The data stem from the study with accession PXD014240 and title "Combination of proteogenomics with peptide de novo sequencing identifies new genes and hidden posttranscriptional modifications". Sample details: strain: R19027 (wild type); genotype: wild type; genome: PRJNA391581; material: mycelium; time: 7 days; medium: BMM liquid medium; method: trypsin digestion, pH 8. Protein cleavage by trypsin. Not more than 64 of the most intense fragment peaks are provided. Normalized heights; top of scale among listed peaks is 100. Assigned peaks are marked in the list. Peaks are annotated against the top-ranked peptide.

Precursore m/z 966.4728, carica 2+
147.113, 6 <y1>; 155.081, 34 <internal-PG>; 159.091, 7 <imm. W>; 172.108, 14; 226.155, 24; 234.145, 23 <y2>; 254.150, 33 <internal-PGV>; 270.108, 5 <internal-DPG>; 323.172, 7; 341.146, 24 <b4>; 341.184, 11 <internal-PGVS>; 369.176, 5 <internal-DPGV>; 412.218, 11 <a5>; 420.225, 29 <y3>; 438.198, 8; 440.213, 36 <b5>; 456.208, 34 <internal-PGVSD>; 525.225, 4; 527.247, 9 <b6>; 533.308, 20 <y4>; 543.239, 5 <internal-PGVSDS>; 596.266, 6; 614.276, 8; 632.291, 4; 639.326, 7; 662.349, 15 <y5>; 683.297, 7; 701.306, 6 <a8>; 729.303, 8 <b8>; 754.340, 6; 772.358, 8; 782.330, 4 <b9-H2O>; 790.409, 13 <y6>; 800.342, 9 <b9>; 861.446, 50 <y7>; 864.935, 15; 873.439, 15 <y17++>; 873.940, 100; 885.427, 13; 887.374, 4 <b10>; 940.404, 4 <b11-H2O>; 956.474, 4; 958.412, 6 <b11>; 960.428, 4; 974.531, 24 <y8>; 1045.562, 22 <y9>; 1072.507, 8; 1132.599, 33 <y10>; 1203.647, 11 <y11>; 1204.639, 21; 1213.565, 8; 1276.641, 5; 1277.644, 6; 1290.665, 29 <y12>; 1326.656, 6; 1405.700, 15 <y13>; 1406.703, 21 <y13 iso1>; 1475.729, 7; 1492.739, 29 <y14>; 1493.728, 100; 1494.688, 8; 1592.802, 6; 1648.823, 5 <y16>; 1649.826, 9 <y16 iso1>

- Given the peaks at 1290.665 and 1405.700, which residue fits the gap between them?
  They sit 115.035 apart, and that matches aspartate (D) (residue mass 115.027).

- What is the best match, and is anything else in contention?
  ADPGVSDSASAIAQELWSK
Confidence: 0.99

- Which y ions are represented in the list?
  y1, y2, y3, y4, y5, y6, y7, y8, y9, y10, y11, y12, y13, y14, y16 and y17.

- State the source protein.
  Uncharacterized protein (SMACR_08508, A0A8S8ZRS7), residues 112 to 130.

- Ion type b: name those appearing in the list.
  b4, b5, b6, b8, b9, b10 and b11.

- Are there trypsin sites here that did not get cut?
  No.